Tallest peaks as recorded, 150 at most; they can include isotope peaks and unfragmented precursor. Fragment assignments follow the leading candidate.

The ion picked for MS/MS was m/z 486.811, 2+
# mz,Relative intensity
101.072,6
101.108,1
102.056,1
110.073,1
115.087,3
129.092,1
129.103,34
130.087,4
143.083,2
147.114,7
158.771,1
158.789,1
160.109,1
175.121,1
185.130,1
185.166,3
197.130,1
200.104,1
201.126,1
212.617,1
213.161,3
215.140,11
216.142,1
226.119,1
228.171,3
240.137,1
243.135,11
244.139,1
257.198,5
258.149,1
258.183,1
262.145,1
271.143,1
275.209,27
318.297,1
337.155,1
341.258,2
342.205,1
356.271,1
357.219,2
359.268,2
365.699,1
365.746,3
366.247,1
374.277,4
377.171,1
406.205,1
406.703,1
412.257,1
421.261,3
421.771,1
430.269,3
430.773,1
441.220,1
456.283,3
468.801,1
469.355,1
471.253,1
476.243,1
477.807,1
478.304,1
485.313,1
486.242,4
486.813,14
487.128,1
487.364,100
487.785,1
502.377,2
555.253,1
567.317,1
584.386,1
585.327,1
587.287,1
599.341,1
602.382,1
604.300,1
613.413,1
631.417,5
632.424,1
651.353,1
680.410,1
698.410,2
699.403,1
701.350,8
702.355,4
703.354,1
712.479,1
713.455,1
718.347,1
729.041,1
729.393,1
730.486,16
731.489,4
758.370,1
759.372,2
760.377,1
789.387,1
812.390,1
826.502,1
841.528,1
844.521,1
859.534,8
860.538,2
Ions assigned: 147.114 = y_1+, 275.209 = y_2+, 374.277 = y_3+, 502.377 = y_4+, 631.417 = y_5+, 730.486 = y_6+, 365.746 = y_6++, 859.534 = y_7+, 430.269 = y_7++, 243.135 = b_2+, 342.205 = b_3+, 471.253 = b_4+, 599.341 = b_5+, 698.410 = b_6+, 826.502 = b_7+, 129.103 = y_1-H2O+, 130.087 = y_1-NH3+, 257.198 = y_2-H2O+, 258.183 = y_2-NH3+, 356.271 = y_3-H2O+, 613.413 = y_5-H2O+, 712.479 = y_6-H2O+, 713.455 = y_6-NH3+, 841.528 = y_7-H2O+, 421.261 = y_7-H2O++, 680.410 = b_6-H2O+, 215.140 = a_2+, 477.807 = prec-H2O++, 486.813 = prec++, 228.171 = int(KV), 456.283 = int(VEKV), 485.313 = int(EKVK), 101.108 = K immonium, 102.056 = E immonium, 216.142 = a_2+ iso1, 244.139 = b_2+ iso1, 366.247 = y_6++ iso1, 430.773 = y_7++ iso1, 478.304 = prec-H2O++ iso1, 632.424 = y_5+ iso1, 731.489 = y_6+ iso1, 860.538 = y_7+ iso1
Proposed peptides:
  LEVEKVKK (prob. 0.99)
Modified residues: none
Intensity explained: 51%
Backbone bonds with an ion: 7 of 7
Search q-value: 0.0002
Protein match: Inosine-5'-monophosphate dehydrogenase (guaB, A0A4P6HQZ5)
Position in protein: 81-88
Order taken from the database: none
Further peaks fit a co-eluting peptide: AAQPQVDDK, 2+, precursor 486.24. Ions: 143.083 = b_2+, 271.143 = b_3+, 377.171 = y_3+, 604.300 = y_5+, 701.350 = y_6+

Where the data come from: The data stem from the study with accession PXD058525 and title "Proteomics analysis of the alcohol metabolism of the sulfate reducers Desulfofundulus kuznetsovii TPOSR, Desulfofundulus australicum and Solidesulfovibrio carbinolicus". Conditions of this sample: material: cells; genotype: wild type; treatment: electron donor: methanol; dose: 20 mM; medium: sulfate basal medium with cobalt and vitamin B12; time: mid-exponential phase. Protease for the digest: trypsin. The measurements used Orbitrap Exploris 480 as the mass spectrometer and HCD for fragmentation.